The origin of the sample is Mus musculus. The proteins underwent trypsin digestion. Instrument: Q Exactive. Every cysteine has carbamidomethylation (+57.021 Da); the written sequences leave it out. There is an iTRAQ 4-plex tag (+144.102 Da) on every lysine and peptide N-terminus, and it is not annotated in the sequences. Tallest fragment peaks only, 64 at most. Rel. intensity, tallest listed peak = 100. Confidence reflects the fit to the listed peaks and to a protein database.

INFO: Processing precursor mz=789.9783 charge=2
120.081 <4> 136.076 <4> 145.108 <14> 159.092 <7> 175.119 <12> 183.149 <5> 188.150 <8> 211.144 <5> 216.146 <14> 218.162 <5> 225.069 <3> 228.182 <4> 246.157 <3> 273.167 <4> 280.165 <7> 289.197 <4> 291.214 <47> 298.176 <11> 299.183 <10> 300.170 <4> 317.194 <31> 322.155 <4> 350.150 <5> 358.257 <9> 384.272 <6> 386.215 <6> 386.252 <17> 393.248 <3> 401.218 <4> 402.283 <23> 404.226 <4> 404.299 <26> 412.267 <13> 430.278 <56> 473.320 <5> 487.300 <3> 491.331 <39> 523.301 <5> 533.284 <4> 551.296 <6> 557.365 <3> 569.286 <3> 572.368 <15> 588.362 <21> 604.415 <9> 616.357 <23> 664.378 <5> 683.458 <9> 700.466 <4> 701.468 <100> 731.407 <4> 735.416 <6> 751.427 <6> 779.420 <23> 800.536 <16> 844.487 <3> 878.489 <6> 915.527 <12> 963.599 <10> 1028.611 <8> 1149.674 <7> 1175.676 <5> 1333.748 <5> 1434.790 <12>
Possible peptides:
  ATLWYVPLSLK	high
PTMs: only the fixed ones
Molecular formula: C72[13C]6H123N15[15N]2O17
Theoretical neutral mass: 1577.9425 Da
Share of listed intensity explained: 76%
Bonds covered: 10 of 10
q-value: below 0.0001
Protein: Cytosolic acyl coenzyme A thioester hydrolase (Acot7, Q91V12)
Residues: 159-169
Measured neutral mass: 1577.942 Da
Explained peaks:
ion	m/z
y1	291.214
y2	404.299
y3	491.331
y4	604.415
y5	701.468
y6	800.536
y7	963.599
y8	1149.674
b1	216.146
b2	317.194
b3	430.278
b4	616.357
b5	779.420
b6	878.489
y3-H2O	473.320
y5-H2O	683.458
b2-H2O	299.183
b3-H2O	412.267
a1	188.150
a2	289.197
a3	402.283
a4	588.362
a5	751.427
PL-CO internal	183.149
PL internal	211.144
PLS-H2O internal	280.165
PLS internal	298.176
LW internal	300.170
WY-CO internal	322.155
WY internal	350.150
TLW internal	401.218
Imm-Y	136.076
Imm-W	159.092
cleaved tag	145.108